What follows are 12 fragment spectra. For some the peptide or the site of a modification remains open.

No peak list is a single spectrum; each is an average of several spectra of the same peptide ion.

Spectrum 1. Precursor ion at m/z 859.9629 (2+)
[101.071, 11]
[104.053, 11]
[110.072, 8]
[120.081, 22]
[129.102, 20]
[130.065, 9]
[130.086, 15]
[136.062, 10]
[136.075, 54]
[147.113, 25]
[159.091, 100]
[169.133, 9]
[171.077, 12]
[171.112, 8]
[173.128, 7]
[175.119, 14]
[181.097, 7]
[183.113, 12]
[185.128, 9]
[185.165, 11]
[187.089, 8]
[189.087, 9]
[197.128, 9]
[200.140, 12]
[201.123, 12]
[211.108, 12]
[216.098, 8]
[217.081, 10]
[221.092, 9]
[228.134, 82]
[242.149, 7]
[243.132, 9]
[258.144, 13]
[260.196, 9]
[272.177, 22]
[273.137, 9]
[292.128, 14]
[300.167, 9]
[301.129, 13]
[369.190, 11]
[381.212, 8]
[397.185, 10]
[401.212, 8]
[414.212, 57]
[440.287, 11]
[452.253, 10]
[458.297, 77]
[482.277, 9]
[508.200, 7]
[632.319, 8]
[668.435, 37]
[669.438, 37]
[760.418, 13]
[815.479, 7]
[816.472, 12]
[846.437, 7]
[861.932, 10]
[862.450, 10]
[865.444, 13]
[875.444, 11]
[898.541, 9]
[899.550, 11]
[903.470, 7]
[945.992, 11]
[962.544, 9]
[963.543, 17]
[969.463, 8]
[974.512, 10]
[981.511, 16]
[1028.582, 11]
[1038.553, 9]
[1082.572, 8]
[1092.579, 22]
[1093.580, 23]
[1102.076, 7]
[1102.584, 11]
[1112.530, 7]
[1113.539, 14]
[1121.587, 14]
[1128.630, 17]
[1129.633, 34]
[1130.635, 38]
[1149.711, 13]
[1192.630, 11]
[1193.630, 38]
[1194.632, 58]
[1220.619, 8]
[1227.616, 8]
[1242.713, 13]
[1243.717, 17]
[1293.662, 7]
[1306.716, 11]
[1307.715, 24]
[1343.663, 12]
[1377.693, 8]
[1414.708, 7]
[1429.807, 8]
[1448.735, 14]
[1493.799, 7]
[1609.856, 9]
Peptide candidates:
  LNWLTEFM[+15.9949]PLPTIK (99%)
Matched intensity: 34%
Ion assignments: {"104.053": "Imm-M", "120.081": "Imm-F", "129.102": "y1-H2O", "130.086": "y1-NH3", "147.113": "y1", "159.091": "Imm-W", "200.140": "a2", "211.108": "b2-NH3", "228.134": "b2", "260.196": "y2", "397.185": "b3-NH3", "401.212": "int(WLT)", "414.212": "b3", "440.287": "y4-H2O", "458.297": "y4", "668.435": "y6", "898.541": "y8-CH4SO", "962.544": "y8", "1128.630": "y10-CH4SO", "1192.630": "y10"}

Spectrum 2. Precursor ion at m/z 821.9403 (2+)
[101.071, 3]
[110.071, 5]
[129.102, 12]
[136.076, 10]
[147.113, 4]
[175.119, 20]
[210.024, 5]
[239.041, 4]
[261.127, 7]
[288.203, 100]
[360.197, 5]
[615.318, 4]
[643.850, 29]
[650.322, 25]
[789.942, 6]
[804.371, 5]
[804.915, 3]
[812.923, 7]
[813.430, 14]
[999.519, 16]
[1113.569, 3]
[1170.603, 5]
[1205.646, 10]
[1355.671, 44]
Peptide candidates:
  LM[+15.9949]VIGNPHYNSILR (99%)
Matched intensity: 70%
Ion assignments: {"110.071": "Imm-H", "136.076": "Imm-Y", "175.119": "y1", "261.127": "b2", "288.203": "y2", "360.197": "b3", "789.942": "parent-CH4SO++", "812.923": "parent-H2O++", "813.430": "parent-NH3++", "999.519": "y8", "1113.569": "y9", "1170.603": "y10", "1355.671": "b12"}

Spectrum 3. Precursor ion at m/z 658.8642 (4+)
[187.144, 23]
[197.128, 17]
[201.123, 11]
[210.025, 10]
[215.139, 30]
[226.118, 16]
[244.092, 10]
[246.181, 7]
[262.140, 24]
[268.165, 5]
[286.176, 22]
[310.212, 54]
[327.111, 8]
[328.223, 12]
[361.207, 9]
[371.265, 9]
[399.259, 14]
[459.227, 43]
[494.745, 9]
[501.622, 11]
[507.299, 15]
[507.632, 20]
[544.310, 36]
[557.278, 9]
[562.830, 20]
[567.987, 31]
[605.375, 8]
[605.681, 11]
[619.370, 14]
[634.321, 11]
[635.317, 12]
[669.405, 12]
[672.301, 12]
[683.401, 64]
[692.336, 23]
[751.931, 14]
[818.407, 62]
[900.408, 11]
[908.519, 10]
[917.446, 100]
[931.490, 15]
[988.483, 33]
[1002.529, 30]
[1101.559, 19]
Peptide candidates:
  LRRGEVVGAVSIQHQALPSC[+57.0215]LVDK (90%)
Matched intensity: 40%
Ion assignments: {"262.140": "y2", "361.207": "y3", "501.622": "b14+++", "544.310": "b15+++", "557.278": "y10-NH3++", "562.830": "b11++", "567.987": "b16+++", "605.681": "b17+++", "619.370": "b12++", "634.321": "y5", "672.301": "int(PSC[+57.0215]LVD)", "683.401": "b13++", "751.931": "b14++", "818.407": "y7", "931.490": "y8", "1002.529": "y9"}

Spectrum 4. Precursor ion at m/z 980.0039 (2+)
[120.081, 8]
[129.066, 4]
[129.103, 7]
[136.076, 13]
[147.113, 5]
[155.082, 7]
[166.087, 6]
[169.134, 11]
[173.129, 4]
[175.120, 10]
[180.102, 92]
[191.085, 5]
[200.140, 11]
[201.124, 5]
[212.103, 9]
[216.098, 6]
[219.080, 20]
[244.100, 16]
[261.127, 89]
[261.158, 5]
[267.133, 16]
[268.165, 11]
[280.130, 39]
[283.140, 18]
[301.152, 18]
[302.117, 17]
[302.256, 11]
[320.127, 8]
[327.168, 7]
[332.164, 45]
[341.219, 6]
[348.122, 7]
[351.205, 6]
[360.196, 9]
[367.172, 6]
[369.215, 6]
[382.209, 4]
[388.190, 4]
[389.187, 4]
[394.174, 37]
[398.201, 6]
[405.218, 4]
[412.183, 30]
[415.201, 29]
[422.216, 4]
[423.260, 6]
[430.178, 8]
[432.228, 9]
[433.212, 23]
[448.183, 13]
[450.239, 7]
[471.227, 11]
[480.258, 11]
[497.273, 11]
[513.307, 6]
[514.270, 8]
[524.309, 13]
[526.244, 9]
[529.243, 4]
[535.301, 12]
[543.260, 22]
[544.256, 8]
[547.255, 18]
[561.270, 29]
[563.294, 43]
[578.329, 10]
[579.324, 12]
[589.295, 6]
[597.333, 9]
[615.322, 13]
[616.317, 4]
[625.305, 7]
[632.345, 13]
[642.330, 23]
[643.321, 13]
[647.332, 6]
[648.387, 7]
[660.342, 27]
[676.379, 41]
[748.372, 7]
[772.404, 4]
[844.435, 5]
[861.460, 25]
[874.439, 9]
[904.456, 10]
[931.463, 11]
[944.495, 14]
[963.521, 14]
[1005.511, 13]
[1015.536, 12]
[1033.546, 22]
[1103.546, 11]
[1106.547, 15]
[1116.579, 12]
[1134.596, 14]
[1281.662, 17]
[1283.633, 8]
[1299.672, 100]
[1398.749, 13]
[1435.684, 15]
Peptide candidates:
  LM[+15.9949]ATQVPVTAGHINATATF (99%)
Matched intensity: 45%
Ion assignments: {"120.081": "Imm-F", "166.087": "y1", "261.127": "b2", "267.133": "y2", "268.165": "b3-CH4SO", "283.140": "int(ATQ-H2O)", "301.152": "int(ATQ)", "302.117": "int(M[+15.9949]AT-H2O)", "320.127": "int(M[+15.9949]AT)", "332.164": "b3", "367.172": "int(TAGH)", "369.215": "b4-CH4SO", "405.218": "a4", "415.201": "b4-H2O", "422.216": "int(GHIN)", "433.212": "b4", "448.183": "int(M[+15.9949]ATQ)", "497.273": "b5-CH4SO", "543.260": "b5-H2O", "544.256": "b5-H2O isotope", "561.270": "b5", "563.294": "int(PVTAGH)", "632.345": "a6", "642.330": "b6-H2O", "643.321": "b6-NH3", "660.342": "b6", "874.439": "y8", "931.463": "y9", "1103.546": "y11", "1281.662": "y13-H2O", "1299.672": "y13", "1398.749": "y14"}

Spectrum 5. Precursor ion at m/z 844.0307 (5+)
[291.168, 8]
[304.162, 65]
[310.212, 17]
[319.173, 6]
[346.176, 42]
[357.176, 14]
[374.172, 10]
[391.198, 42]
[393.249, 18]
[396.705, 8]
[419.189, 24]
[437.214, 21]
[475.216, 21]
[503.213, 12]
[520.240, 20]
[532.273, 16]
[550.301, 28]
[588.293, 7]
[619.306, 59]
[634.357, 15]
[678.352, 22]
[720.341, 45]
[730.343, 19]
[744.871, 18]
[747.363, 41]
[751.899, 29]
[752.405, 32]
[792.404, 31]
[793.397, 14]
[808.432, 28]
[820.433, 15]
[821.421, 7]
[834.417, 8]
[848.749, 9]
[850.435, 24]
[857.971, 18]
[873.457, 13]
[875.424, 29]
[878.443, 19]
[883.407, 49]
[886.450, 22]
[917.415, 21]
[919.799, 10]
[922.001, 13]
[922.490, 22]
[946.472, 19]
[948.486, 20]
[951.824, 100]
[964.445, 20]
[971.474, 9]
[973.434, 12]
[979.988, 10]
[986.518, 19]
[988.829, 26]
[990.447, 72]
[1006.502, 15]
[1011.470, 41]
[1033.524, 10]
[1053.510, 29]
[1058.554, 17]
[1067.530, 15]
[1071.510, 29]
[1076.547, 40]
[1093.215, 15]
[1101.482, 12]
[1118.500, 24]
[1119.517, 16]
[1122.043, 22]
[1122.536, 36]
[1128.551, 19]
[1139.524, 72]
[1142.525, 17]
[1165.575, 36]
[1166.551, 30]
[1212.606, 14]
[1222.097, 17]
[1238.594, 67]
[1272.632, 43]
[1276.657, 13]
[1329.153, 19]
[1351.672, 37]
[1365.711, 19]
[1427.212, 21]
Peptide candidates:
  MIDELLKYN[+0.9840]IEPVITLSHFEMPLHLVQQYGSWTNR (90%)
Matched intensity: 38%
Ion assignments: {"310.212": "int(PVI)", "720.341": "y6", "744.871": "y12++", "792.404": "y13-H2O++", "848.749": "y21+++", "878.443": "b15-H2O++", "883.407": "y7", "886.450": "y22+++", "951.824": "y24+++", "971.474": "y16-NH3++", "979.988": "y16++", "1006.502": "b8", "1011.470": "y8", "1053.510": "y17++", "1122.043": "y18++", "1122.536": "y18++ isotope", "1139.524": "y9", "1165.575": "y19++", "1222.097": "y20++", "1238.594": "y10", "1272.632": "y21++", "1329.153": "y22++", "1351.672": "y11", "1427.212": "y24++"}

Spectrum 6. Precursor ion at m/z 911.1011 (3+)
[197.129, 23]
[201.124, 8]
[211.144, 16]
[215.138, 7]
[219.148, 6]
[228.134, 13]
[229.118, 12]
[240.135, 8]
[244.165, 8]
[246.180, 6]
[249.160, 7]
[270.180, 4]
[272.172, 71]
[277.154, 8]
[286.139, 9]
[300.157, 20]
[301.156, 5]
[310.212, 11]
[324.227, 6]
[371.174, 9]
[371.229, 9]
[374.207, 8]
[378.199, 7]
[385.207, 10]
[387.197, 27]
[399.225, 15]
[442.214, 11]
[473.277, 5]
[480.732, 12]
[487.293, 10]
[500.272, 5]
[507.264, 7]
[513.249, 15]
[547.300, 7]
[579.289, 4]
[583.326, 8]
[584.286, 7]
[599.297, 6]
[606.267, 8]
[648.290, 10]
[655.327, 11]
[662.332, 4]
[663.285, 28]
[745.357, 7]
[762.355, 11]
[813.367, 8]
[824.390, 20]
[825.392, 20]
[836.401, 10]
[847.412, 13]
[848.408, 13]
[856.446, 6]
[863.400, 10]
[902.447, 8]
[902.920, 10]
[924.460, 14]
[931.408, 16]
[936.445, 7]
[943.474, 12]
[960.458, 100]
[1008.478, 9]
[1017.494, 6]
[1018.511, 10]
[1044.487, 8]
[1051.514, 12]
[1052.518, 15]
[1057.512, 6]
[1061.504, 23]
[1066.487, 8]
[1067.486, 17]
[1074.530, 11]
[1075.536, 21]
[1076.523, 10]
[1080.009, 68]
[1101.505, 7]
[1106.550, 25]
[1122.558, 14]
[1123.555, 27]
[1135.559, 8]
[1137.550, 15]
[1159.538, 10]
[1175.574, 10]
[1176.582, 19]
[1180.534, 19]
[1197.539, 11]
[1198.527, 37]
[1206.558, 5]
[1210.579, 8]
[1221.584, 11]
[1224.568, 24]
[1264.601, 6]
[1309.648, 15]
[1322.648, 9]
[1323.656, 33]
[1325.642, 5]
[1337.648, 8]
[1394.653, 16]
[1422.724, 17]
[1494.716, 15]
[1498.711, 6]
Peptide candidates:
  LVNN[+0.9840]HLDEMMPVIYTPTVGAAC[+57.0215]ER (50%)
  LVN[+0.9840]NHLDEMMPVIYTPTVGAAC[+57.0215]ER (45%)
Positional isomers that this scan does not fully resolve.
Ion assignments under the best match: {"228.134": "int(VGA)", "300.157": "int(TPT)", "301.156": "int(TPT) isotope", "310.212": "int(PVI)", "378.199": "int(IYT)", "399.225": "int(TPTV)", "473.277": "int(PVIY)", "480.732": "y9++", "579.289": "b5", "606.267": "y5", "648.290": "b11++", "663.285": "y6", "762.355": "y7", "824.390": "y15-NH3++", "863.400": "y8", "936.445": "b8", "960.458": "y9", "1044.487": "y10-NH3", "1061.504": "y10", "1067.486": "b9", "1198.527": "b10", "1206.558": "y11-H2O", "1224.568": "y11", "1337.648": "y12", "1394.653": "b12"}

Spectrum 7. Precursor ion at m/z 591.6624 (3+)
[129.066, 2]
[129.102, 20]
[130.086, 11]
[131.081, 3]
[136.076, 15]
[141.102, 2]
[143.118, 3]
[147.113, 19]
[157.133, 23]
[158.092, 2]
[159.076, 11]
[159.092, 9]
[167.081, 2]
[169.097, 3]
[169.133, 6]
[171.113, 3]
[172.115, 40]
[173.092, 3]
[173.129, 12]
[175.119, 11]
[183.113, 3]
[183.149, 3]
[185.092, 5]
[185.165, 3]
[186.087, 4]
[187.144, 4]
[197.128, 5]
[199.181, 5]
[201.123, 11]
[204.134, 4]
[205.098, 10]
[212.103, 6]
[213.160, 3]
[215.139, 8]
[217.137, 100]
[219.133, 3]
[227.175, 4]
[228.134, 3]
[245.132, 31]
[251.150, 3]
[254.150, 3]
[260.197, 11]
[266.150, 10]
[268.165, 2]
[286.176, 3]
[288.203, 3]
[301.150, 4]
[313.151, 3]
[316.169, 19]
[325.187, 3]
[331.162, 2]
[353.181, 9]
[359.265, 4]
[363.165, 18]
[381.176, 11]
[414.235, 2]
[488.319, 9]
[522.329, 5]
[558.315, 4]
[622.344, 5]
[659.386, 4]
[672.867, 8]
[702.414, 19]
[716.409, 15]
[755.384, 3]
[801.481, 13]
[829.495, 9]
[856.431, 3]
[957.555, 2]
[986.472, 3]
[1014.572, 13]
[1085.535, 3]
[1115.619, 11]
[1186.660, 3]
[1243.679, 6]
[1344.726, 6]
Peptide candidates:
  MIAITGATGQLGHYVIK (99%)
Matched intensity: 57%
Ion assignments: {"129.066": "int(GA)", "129.102": "y1-H2O", "130.086": "y1-NH3", "131.081": "int(TG-CO)", "136.076": "Imm-Y", "143.118": "int(LG-CO)", "147.113": "y1", "158.092": "int(GQ-CO)", "159.076": "int(TG)", "171.113": "int(LG)", "173.092": "int(AT)", "185.165": "int(VI-CO)", "186.087": "int(GQ)", "187.144": "int(IT-CO)", "197.128": "int(IT-H2O)", "213.160": "int(VI)", "215.139": "int(IT)", "217.137": "a2", "245.132": "b2", "260.197": "y2", "268.165": "int(AIT-H2O)", "286.176": "int(AIT)", "316.169": "b3", "331.162": "int(TGAT)", "359.265": "y3", "522.329": "y4", "558.315": "y10++", "622.344": "y12++", "659.386": "y5", "672.867": "y13++", "716.409": "y6", "829.495": "y7", "957.555": "y8", "1014.572": "y9", "1115.619": "y10", "1186.660": "y11", "1243.679": "y12", "1344.726": "y13"}

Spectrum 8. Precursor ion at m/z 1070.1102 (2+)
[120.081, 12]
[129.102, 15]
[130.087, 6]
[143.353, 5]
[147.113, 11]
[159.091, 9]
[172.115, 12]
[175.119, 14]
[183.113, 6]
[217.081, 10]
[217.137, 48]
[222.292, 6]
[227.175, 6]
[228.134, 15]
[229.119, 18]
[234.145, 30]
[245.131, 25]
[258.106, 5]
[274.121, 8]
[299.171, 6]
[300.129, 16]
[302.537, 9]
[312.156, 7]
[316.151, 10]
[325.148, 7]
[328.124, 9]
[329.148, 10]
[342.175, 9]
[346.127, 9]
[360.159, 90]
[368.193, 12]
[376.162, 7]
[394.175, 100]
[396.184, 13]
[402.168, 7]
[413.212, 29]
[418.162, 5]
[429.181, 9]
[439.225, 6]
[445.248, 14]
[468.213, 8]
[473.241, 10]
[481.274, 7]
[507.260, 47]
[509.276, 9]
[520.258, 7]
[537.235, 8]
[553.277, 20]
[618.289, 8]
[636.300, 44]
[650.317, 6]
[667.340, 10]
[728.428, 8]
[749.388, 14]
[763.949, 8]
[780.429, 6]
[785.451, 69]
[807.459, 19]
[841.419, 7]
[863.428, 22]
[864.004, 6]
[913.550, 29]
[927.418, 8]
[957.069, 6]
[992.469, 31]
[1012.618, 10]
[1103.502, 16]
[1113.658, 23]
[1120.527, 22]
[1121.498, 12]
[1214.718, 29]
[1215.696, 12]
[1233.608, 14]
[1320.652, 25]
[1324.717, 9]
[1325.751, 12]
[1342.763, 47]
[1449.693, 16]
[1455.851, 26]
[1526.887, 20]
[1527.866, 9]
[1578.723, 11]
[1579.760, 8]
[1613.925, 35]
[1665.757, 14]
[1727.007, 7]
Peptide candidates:
  LNNALSAIQTTVKPISEIAR (99%)
Matched intensity: 34%
Ion assignments: {"175.119": "y1", "228.134": "b2", "299.171": "int(NAL)", "300.129": "int(NNA)", "325.148": "b3-NH3", "342.175": "b3", "396.184": "b4-NH3", "413.212": "b4", "509.276": "b5-NH3", "667.340": "b7-NH3", "728.428": "y13++", "763.949": "y14++", "780.429": "b8-NH3", "785.451": "y7", "807.459": "y15++", "864.004": "y16++", "913.550": "y8", "1012.618": "y9", "1113.658": "y10", "1214.718": "y11", "1325.751": "y12-NH3", "1342.763": "y12", "1455.851": "y13", "1526.887": "y14", "1527.866": "y14 isotope", "1613.925": "y15", "1727.007": "y16"}

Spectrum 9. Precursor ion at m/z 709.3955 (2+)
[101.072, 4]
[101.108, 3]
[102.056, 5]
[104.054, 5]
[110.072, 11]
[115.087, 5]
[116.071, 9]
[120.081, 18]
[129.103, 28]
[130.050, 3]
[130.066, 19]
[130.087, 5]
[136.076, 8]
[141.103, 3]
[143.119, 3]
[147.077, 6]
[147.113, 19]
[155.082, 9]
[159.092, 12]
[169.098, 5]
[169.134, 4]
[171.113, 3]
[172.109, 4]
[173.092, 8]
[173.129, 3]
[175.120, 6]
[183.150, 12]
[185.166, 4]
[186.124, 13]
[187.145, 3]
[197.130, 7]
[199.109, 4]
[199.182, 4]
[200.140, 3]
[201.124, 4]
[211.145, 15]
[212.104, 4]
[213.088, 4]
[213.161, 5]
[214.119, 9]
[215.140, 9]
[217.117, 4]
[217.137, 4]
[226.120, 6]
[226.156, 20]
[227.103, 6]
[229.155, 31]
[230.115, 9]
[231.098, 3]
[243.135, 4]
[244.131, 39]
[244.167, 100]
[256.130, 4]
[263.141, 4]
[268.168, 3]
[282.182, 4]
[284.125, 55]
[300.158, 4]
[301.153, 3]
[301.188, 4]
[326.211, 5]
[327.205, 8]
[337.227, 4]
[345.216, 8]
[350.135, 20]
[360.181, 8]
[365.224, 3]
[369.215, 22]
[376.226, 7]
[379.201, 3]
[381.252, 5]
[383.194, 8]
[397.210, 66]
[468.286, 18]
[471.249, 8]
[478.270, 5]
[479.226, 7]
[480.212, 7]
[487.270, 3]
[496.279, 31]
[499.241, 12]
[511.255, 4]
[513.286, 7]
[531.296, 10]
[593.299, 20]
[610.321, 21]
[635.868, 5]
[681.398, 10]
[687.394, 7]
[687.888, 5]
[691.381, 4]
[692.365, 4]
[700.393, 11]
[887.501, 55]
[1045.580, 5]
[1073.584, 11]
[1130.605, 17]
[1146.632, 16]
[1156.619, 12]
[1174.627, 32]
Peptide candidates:
  LLREFLDWTPK (90%)
Matched intensity: 34%
Ion assignments: {"101.108": "Imm-K", "102.056": "Imm-E", "120.081": "Imm-F", "129.103": "y1-H2O", "130.087": "y1-NH3", "147.113": "y1", "159.092": "Imm-W", "199.182": "a2", "226.156": "y2-H2O", "244.167": "y2", "327.205": "y3-H2O", "345.216": "y3", "513.286": "y4-H2O", "531.296": "y4", "700.393": "parent-H2O++", "887.501": "b7", "1045.580": "a8", "1073.584": "b8", "1146.632": "a9", "1156.619": "b9-H2O", "1174.627": "b9"}

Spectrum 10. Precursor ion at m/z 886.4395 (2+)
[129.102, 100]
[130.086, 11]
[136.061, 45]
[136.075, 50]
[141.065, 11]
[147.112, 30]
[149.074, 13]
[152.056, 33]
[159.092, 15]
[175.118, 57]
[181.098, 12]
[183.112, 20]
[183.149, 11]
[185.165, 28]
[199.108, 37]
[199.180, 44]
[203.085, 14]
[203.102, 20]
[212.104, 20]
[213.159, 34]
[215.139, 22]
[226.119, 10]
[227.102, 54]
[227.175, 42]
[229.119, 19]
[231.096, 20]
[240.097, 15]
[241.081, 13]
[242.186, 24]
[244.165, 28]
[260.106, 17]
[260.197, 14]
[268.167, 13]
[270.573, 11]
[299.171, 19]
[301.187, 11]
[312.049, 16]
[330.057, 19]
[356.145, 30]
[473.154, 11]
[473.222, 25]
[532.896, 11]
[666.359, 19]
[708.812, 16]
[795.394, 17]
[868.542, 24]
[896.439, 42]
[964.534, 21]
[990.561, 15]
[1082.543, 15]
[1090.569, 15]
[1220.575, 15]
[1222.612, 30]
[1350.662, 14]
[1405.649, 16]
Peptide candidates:
  LLMQGM[+15.9949]SVTEISQYR (85%)
  LLM[+15.9949]QGMSVTEISQYR (5%)
Positional isomers that this scan does not fully resolve.
Matched intensity: 25%
Ion assignments under the best match: {"136.075": "Imm-Y", "175.118": "y1", "199.180": "a2", "227.175": "b2", "666.359": "y5", "795.394": "y6", "896.439": "y7", "1082.543": "y9", "1222.612": "y11-CH4SO", "1350.662": "y12-CH4SO"}

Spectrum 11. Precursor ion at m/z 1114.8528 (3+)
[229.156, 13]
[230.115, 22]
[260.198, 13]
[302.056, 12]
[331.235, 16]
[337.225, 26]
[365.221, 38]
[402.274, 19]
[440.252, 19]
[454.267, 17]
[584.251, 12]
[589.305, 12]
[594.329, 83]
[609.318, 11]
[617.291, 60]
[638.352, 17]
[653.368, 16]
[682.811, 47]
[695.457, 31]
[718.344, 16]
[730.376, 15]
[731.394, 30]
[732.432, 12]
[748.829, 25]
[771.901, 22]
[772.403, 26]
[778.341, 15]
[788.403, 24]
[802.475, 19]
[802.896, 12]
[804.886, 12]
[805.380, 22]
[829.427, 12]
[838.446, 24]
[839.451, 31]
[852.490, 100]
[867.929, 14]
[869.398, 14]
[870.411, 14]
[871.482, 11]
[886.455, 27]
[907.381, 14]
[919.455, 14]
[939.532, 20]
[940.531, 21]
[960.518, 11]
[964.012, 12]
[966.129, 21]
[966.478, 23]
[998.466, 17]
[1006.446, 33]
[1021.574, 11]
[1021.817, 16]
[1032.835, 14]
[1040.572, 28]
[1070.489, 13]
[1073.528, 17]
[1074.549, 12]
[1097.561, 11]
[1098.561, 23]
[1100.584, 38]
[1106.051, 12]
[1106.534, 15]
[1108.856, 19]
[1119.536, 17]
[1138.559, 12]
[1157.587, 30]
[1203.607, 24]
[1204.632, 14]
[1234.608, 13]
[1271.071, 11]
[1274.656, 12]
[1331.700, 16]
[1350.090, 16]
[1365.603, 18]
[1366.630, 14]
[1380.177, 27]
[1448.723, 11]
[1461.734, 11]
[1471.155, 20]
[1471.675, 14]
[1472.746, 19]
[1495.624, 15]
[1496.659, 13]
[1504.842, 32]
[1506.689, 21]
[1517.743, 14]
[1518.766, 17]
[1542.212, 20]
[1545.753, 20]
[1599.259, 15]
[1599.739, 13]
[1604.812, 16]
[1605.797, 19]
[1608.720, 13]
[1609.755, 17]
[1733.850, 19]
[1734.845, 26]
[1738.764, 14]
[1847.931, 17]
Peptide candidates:
  MDSIHGHEVLN[+0.9840]MMIESGEQYTHASLEAAIK (98%)
Matched intensity: 35%
Ion assignments: {"260.198": "y2", "331.235": "y3", "402.274": "y4", "584.251": "b5", "748.829": "b13++", "778.341": "b7", "802.475": "y8", "802.896": "y15++", "805.380": "b14++", "907.381": "b8", "939.532": "y9", "940.531": "y9 isotope", "1006.446": "b9", "1032.835": "y28+++", "1040.572": "y10", "1070.489": "b19++", "1108.856": "parent-H2O+++", "1119.536": "b10", "1203.607": "y11", "1271.071": "b22++", "1274.656": "y23-NH3++", "1331.700": "y12", "1350.090": "b24++", "1365.603": "b12", "1380.177": "y25++", "1448.723": "y26++", "1471.155": "b26++", "1471.675": "b26++ isotope", "1496.659": "b13", "1506.689": "b27++", "1517.743": "y14", "1518.766": "y14 isotope", "1542.212": "b28++", "1604.812": "y15", "1605.797": "y15 isotope", "1609.755": "b14", "1733.850": "y16", "1734.845": "y16 isotope", "1738.764": "b15"}

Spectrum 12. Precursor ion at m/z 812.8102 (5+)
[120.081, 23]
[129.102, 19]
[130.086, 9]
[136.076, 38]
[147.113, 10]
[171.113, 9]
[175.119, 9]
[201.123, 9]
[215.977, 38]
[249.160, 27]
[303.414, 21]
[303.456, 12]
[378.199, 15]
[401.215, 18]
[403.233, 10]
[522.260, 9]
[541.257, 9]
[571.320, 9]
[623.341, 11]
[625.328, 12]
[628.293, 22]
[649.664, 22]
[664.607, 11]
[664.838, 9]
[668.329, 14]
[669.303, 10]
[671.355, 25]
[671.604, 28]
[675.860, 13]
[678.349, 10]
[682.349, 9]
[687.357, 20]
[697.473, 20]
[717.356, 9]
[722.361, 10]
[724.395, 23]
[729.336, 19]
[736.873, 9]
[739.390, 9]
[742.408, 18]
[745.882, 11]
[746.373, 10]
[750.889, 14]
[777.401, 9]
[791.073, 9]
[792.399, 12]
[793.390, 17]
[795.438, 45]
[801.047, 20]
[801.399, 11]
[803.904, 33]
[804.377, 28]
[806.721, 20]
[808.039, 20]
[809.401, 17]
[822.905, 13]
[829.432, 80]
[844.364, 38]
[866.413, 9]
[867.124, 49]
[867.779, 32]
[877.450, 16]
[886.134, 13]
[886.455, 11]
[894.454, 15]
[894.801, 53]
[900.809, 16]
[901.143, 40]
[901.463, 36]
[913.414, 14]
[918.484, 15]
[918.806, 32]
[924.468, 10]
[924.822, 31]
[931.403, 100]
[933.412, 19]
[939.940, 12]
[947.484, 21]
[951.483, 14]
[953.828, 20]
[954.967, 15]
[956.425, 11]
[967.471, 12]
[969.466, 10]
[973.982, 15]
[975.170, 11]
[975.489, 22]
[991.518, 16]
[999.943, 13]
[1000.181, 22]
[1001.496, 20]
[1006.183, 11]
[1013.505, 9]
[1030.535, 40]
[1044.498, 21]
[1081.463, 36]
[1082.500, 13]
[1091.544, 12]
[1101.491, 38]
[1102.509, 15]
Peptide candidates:
  LSQDLAREQIRQAQDGHLPTLDLTASTGISDTSYSGSK (90%)
Matched intensity: 37%
Ion assignments: {"129.102": "y1-H2O", "130.086": "y1-NH3", "136.076": "Imm-Y", "147.113": "y1", "201.123": "b2", "378.199": "y4", "541.257": "y5", "628.293": "y6", "649.664": "b17+++", "687.357": "b18+++", "729.336": "y7", "791.073": "b21+++", "809.401": "parent-NH3^5", "829.432": "b22+++", "844.364": "y8", "867.124": "b23+++", "900.809": "b24+++", "901.143": "b24+++ isotope", "901.463": "b24+++ 2nd isotope", "924.468": "b25+++", "931.403": "y9", "969.466": "y28+++", "973.982": "b17++", "1006.183": "b28+++", "1030.535": "b18++", "1044.498": "y10", "1101.491": "y11", "1102.509": "y11 isotope"}

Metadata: Sample from Escherichia coli. Fragmented using HCD.